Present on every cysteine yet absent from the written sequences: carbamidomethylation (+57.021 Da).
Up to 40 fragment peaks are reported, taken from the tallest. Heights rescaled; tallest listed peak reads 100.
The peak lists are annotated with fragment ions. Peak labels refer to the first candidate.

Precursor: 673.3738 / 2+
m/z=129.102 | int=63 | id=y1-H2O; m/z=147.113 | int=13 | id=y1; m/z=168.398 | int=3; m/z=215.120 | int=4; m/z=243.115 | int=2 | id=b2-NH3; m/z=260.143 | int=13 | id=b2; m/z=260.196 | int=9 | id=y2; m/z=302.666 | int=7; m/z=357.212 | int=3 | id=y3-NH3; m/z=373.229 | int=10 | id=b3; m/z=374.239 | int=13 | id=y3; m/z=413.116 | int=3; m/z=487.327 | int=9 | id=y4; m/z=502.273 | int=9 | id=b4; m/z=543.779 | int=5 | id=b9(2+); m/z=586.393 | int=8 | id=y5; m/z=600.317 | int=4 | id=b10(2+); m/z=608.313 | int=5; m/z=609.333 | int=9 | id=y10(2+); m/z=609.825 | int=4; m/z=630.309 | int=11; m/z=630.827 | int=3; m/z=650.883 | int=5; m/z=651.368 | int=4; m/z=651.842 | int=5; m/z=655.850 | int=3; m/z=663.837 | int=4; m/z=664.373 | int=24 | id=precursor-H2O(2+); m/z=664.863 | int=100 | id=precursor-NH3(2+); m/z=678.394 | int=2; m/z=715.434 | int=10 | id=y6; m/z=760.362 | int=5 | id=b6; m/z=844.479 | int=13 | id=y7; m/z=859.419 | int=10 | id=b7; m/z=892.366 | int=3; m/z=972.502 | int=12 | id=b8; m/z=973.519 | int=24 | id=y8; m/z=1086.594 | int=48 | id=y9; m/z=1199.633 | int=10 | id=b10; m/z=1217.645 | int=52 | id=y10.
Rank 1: KMLEEEVLNLK
Match probability: 0.99
Modified residues: none
Elemental formula: C59H104N14O19S
Theoretical neutral mass: 1344.7323 Da
Mass error: +0.6 ppm
Observed mass: 1344.733 Da

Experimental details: Frag. method: HCD. Sample: chemically synthesised peptides.